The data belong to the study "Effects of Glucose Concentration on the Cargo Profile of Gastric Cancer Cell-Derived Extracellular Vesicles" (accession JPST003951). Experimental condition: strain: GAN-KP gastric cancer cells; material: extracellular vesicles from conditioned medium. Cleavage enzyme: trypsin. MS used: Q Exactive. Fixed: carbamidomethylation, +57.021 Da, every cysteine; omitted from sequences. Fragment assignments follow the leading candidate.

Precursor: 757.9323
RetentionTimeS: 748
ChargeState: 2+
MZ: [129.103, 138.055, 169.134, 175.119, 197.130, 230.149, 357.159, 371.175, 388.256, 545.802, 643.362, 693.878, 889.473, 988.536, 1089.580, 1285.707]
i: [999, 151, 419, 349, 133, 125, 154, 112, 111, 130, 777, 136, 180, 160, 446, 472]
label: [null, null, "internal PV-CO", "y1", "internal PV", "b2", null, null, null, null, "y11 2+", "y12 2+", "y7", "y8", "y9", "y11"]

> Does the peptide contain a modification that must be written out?
No, nothing to report.

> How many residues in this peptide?
Residues: 13.

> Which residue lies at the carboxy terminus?
R (arginine).

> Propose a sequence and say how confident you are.
KTPVTVTLKENER
How sure: 0.99

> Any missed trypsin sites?
Cleavage was missed after K1 and K9, for a total of 2.